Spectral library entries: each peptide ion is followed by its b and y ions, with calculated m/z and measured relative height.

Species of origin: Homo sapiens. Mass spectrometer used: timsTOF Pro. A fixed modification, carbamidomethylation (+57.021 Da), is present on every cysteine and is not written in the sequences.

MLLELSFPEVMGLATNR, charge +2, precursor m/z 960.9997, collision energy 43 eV
358.22	489	b3
390.21	841	y3
461.25	999	y4
487.26	949	b4
574.33	905	y5
600.34	431	b5
631.35	597	y6
687.37	625	b6
762.39	410	y7
834.44	453	b7
861.46	316	y8
931.50	503	b8
990.50	331	y9
1087.56	532	y10
1234.62	690	y11
1290.65	841	b11
1321.66	172	y12
1434.74	280	y13

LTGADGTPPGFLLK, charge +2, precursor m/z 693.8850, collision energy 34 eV
577.37	513	y5
616.29	678	b7
674.42	582	y6
771.48	999	y7
867.42	374	b10
872.52	504	y8
929.55	408	y9
1044.57	930	y10
1115.61	469	y11
1172.63	825	y12

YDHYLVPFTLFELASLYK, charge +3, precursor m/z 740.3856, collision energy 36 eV
416.16	356	b3
444.72	471	b7++
510.29	377	y4
518.25	479	b8++
579.22	500	b4
581.33	274	y5
692.30	401	b5
694.41	725	y6
763.37	168	b12++
764.43	262	y13++
791.37	999	b6
823.46	250	y7
888.43	369	b7
970.52	323	y8
1083.61	553	y9
1136.54	307	b9
1249.63	262	b10
1331.72	250	y11

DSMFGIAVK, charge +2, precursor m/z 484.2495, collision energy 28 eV
246.18	754	y2
317.22	603	y3
430.30	999	y4
487.32	914	y5
538.20	820	b5
634.39	839	y6
765.43	217	y7

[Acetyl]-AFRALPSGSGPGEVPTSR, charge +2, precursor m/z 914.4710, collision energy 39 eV
785.43	724	b7
842.44	575	y8
929.48	999	b9
986.49	441	y10
986.51	807	b10
1043.51	699	y11
1130.54	208	y12

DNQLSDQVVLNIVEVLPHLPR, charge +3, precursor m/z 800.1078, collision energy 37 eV
358.14	482	b3
416.26	680	y7++
471.22	468	b4
480.78	645	y8++
522.31	716	y4
530.32	858	y9++
619.37	999	y5
700.42	617	y12++
732.45	588	y6
749.96	893	y13++
799.49	659	y14++
831.52	524	y7
863.52	666	y15++
900.41	156	b8
921.04	623	y16++
960.56	255	y8
964.55	815	y17++
1021.09	347	y18++
1059.63	482	y9
1286.76	64	y11
1399.84	319	y12

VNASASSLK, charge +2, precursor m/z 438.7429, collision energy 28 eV
260.20	450	y2
347.23	886	y3
372.19	746	b4
434.26	865	y4
505.30	767	y5
592.33	915	y6
663.37	915	y7
777.41	999	y8

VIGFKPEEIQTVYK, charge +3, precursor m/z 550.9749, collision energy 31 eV
310.18	360	y2
409.24	387	y3
417.25	267	b4
510.29	484	y4
545.34	315	b5
553.79	619	y9++
617.84	312	y10++
621.84	492	b11++
638.35	793	y5
691.37	413	y11++
719.88	875	y12++
751.43	90	y6
771.44	203	b7
776.42	278	y13++
880.48	199	y7
900.48	240	b8
1009.52	214	y8
1013.57	38	b9
1106.57	999	y9
1234.67	214	y10
1242.67	34	b11

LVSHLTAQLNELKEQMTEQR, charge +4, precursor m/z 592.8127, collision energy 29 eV
303.18	640	y2
425.74	989	b8++
533.27	630	y4
581.80	805	y9++
664.31	921	y5
703.34	766	y11++
722.42	524	b7
759.88	815	y12++
792.37	504	y6
850.48	834	b8
859.43	999	y14++
921.41	553	y7
1162.59	485	y9

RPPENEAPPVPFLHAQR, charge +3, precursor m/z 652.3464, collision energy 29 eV
362.17	708	b6++
397.69	99	b7++
434.74	362	y7++
446.22	478	b8++
480.26	230	b4
494.75	434	b9++
511.27	999	y4
544.28	631	b10++
581.33	346	y10++
594.30	373	b5
624.36	121	y5
723.34	241	b6
771.43	181	y6
794.38	659	b7
851.44	406	y15++
868.48	445	y7
891.43	467	b8
967.55	132	y8
1064.60	527	y9
1087.55	450	b10
1161.65	494	y10

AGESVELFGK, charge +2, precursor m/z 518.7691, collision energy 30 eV
345.14	485	b4
351.20	562	y3
444.21	706	b5
464.29	437	y4
573.25	557	b6
593.33	957	y5
686.34	299	b7
692.40	856	y6
779.43	999	y7
890.43	622	b9
908.47	479	y8
965.49	544	y9

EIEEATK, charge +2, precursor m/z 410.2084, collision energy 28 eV
243.13	999	b2
248.16	899	y2
319.20	849	y3
448.24	959	y4
690.37	879	y6

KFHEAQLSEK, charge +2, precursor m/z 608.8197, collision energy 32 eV
604.33	756	y5
741.37	710	b6
804.41	999	y7
854.45	598	b7
941.47	579	y8